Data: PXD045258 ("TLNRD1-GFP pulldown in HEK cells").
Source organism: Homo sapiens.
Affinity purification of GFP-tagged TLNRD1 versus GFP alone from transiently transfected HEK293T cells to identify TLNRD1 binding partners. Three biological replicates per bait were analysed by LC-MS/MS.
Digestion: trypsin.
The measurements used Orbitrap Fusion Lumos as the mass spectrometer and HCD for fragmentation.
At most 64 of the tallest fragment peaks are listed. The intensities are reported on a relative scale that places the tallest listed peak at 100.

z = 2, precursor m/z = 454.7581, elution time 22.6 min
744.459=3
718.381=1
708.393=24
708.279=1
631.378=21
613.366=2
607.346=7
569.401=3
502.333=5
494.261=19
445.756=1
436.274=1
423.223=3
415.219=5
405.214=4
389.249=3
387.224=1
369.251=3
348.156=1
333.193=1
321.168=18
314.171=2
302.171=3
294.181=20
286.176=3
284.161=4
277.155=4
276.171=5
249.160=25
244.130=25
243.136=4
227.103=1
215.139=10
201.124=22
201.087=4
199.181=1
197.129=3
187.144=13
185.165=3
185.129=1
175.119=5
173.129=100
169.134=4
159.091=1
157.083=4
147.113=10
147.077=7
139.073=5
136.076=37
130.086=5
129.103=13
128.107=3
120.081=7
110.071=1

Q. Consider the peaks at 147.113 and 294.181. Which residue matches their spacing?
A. The difference is 147.068, which corresponds to phenylalanine (F), residue mass 147.068.

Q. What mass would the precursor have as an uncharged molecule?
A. The m/z less the proton mass (1.00728), all multiplied by 2, is 907.502 Da.

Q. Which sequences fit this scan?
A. SLTIAEFK
Confidence in the match: 0.99
Other possibilities: nothing close

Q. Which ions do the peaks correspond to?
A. y1 (147.113); y2 (294.181); y3 (423.223); y4 (494.261); y5 (607.346); y6 (708.393); b2 (201.124); b3 (302.171); y1-H2O (129.103); y1-NH3 (130.086); y2-H2O (276.171); y2-NH3 (277.155); y3-H2O (405.214); b3-H2O (284.161); a2 (173.129); precursor-H2O++ (445.756); int IA (185.129); int LT-CO (187.144); int LT-H2O (197.129); int AE (201.087); int LT (215.139); int TIA (286.176); int IAE (314.171); int AEF (348.156); int TIAE (415.219); immonium F (120.081)